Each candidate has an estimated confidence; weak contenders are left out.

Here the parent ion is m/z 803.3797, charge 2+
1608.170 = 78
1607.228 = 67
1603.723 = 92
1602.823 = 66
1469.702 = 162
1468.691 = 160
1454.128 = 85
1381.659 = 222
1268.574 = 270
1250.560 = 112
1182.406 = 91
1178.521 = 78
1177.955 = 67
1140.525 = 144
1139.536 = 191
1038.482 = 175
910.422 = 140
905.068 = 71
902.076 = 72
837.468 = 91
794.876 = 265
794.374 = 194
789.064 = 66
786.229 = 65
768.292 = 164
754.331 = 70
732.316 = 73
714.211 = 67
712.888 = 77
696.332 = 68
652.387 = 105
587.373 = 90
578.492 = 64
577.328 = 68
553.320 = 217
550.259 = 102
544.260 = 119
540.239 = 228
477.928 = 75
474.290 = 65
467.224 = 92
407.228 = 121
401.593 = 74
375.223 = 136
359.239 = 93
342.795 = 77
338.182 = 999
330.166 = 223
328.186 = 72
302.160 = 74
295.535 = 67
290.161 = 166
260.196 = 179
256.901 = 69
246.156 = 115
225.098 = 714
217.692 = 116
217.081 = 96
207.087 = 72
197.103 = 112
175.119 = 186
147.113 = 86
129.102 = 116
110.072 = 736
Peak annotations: 175.119 -> y1; 540.239 -> y4; 754.331 -> y6; 910.422 -> y8; 1038.482 -> y10; 1139.536 -> y11; 1381.659 -> y13; 1468.691 -> y14; 225.098 -> b2; 338.182 -> b3; 467.224 -> b4; 696.332 -> b7; 1268.574 -> b13; 207.087 -> b2-18; 550.259 -> b5-18; 1250.560 -> b13-18; 197.103 -> a2; 794.374 -> parent-18^2; 330.166 -> int SIE; 110.072 -> imm H; 794.876 -> parent-18^2 isotope; 1469.702 -> y14 isotope
Top candidate: HSIETGAGVVDSDYR - firm, 99%
Mods: none
Calculated mass: 1604.7431 Da
Matched intensity: 58%
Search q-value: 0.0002
Residues the ladder does not order: G6-A7, G8-V9, V10-D11, S12-D13

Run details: The sample material stems from Phaffia rhodozyma. The sample: strain: CBS 6938; genotype: wild type; material: cells; time: 12 h culture; extract: K-ε-GG ubiquitin remnant peptide enrichment. For digestion, trypsin was used. The instrument in this experiment was Q Exactive HF-X; ions were fragmented by HCD.